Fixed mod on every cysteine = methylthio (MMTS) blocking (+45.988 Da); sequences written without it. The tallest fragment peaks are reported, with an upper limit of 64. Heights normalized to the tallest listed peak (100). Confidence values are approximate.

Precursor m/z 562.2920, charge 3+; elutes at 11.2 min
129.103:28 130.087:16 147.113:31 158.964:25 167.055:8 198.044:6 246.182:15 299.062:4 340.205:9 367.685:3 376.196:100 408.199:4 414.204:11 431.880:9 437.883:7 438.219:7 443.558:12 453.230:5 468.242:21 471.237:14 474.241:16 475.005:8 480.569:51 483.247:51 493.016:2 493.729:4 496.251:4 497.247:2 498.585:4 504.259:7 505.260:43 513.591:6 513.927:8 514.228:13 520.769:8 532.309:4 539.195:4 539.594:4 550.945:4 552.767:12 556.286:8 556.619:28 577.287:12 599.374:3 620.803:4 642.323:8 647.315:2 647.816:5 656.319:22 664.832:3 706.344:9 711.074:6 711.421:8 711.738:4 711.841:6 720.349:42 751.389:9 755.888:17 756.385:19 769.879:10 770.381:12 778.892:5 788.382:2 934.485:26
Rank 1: RERPPDHQHSAQVK
Chance of being right: 0.90
Runners-up: -
Formula: C70H113N27O22 | Precursor error: -0.7 ppm | Share of listed intensity explained: 48% | Bonds covered: 6 of 13 | Protein match: Extended synaptotagmin-2 (ESYT2, A0FGR8) | Observed mass: 1683.854 Da | Order taken from the database: R1-D6, H7-H9
Peaks accounted for:
mz,ion
147.113,y(1)
246.182,y(2)
532.309,y(5)
934.485,y(8)
751.389,b(6)
376.196,b(6)++
577.287,b(9)++
620.803,b(10)++
656.319,b(11)++
720.349,b(12)++
769.879,b(13)++
129.103,y(1)-H2O
130.087,y(1)-NH3
755.888,y(13)-H2O++
367.685,b(6)-NH3++
647.315,b(11)-H2O++
711.841,b(12)-NH3++
556.286,prec-H2O+++
556.619,prec-NH3+++
756.385,y(13)-H2O++ 13C
770.381,b(13)++ 13C

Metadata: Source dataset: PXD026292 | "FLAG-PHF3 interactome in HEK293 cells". Species of origin: Homo sapiens. The study identifies PHF3 as a reader of the phosphorylated RNA polymerase II C-terminal domain and a regulator of transcription and mRNA stability. This dataset maps the PHF3 interactome: FLAG-tagged PHF3 was transiently expressed in HEK293T cells and immunoprecipitated with anti-FLAG beads, with empty-vector immunoprecipitations as controls, across several independent experiments. The sample: strain: HEK293T; material: cells (anti-FLAG immunoprecipitate); time: 48 h after transfection. The proteins underwent trypsin digestion. These are HCD spectra acquired on Q Exactive.